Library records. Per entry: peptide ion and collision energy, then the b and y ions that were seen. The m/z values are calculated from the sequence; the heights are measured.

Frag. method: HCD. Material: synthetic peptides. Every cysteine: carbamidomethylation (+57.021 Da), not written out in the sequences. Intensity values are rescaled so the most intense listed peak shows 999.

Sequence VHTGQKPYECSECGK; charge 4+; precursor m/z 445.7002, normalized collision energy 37
(147.113, 209) <y(1)>
(182.586, 17) <y(3)++>
(204.134, 479) <y(2)>
(237.135, 999) <b(2)>
(338.182, 174) <b(3)>
(364.165, 839) <y(3)>
(374.709, 23) <b(7)++>
(395.204, 59) <b(4)>
(456.240, 143) <b(8)++>
(493.208, 248) <y(4)>
(520.762, 82) <b(9)++>
(523.262, 183) <b(5)>
(580.240, 323) <y(5)>
(651.357, 79) <b(6)>
(740.270, 31) <y(6)>

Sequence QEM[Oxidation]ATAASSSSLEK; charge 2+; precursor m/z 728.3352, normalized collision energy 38
(147.113, 605) <y(1)>
(258.108, 462) <b(2)>
(276.155, 523) <y(2)>
(389.239, 414) <y(3)>
(405.144, 234) <b(3)>
(476.271, 533) <y(4)>
(563.304, 433) <y(5)>
(650.336, 541) <y(6)>
(737.368, 880) <y(7)>
(808.405, 890) <y(8)>
(879.442, 999) <y(9)>
(980.490, 662) <y(10)>
(1051.527, 482) <y(11)>

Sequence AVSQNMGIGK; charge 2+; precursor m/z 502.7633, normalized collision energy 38
(147.113, 999) <y(1)>
(171.113, 429) <b(2)>
(204.134, 527) <y(2)>
(258.145, 187) <b(3)>
(317.218, 193) <y(3)>
(374.240, 398) <y(4)>
(505.280, 331) <y(5)>
(619.323, 347) <y(6)>
(834.414, 473) <y(8)>

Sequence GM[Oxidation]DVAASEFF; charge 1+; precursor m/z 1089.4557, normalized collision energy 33
(166.086, 73) <y(1)>
(205.064, 290) <b(2)>
(313.155, 262) <y(2)>
(320.091, 999) <b(3)>
(419.159, 235) <b(4)>
(442.197, 33) <y(3)>
(490.197, 261) <b(5)>
(529.229, 19) <y(4)>
(561.234, 229) <b(6)>
(648.266, 62) <b(7)>
(777.308, 78) <b(8)>

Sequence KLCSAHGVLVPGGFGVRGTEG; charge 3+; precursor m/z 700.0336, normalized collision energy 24
(242.186, 7) <b(2)>
(349.176, 10) <b(6)++>
(377.687, 68) <b(7)++>
(427.221, 236) <b(8)++>
(483.763, 756) <b(9)++>
(517.257, 999) <y(11)++>
(533.297, 786) <b(10)++>
(566.791, 70) <y(12)++>
(581.824, 29) <b(11)++>
(610.334, 12) <b(12)++>
(638.845, 12) <b(13)++>
(675.342, 48) <y(7)>
(697.345, 22) <b(6)>
(701.378, 6) <y(15)++>
(712.379, 9) <b(14)++>
(740.890, 8) <b(15)++>
(754.366, 9) <b(7)>
(790.424, 5) <b(16)++>
(822.410, 20) <y(8)>
(853.435, 35) <b(8)>
(879.432, 28) <y(9)>
(928.957, 12) <y(19)++>
(936.453, 67) <y(10)>
(947.509, 6) <b(19)++>
(966.519, 48) <b(9)>
(985.499, 16) <y(20)++>
(1033.506, 691) <y(11)>
(1065.587, 281) <b(10)>
(1132.575, 30) <y(12)>
(1245.659, 17) <y(13)>

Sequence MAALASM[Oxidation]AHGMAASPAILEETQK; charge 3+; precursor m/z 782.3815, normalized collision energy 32
(147.113, 343) <y(1)>
(203.085, 820) <b(2)>
(274.122, 999) <b(3)>
(275.171, 106) <y(2)>
(376.219, 222) <y(3)>
(387.206, 97) <b(4)>
(505.262, 147) <y(4)>
(514.785, 137) <y(9)++>
(580.256, 60) <b(12)++>
(747.388, 471) <y(6)>
(791.898, 95) <y(15)++>
(827.417, 142) <y(16)++>
(856.420, 494) <b(18)++>
(860.472, 151) <y(7)>
(900.935, 75) <y(17)++>
(931.509, 147) <y(8)>
(944.451, 166) <y(18)++>
(957.428, 163) <b(10)>
(979.969, 373) <y(19)++>
(1028.562, 408) <y(9)>
(1036.511, 211) <y(20)++>
(1072.030, 241) <y(21)++>
(1107.548, 179) <y(22)++>
(1115.594, 209) <y(10)>
(1186.631, 125) <y(11)>
(1257.668, 204) <y(12)>
(1317.575, 78) <b(14)>
(1388.709, 53) <y(13)>
(1445.730, 187) <y(14)>

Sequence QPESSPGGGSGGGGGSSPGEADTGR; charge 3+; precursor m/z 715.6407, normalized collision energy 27
(333.188, 45) <y(3)>
(401.688, 635) <y(8)++>
(445.204, 249) <y(9)++>
(519.252, 73) <y(5)>
(529.225, 77) <b(5)>
(602.763, 56) <y(14)++>
(631.274, 64) <y(15)++>
(683.299, 70) <b(7)>
(705.316, 59) <y(7)>
(797.342, 80) <b(9)>
(802.369, 999) <y(8)>
(808.848, 204) <y(20)++>
(884.374, 83) <b(10)>
(889.401, 178) <y(9)>
(976.433, 52) <y(10)>
(1033.454, 67) <y(11)>
(1055.439, 61) <b(13)>
(1090.476, 55) <y(12)>
(1147.497, 60) <y(13)>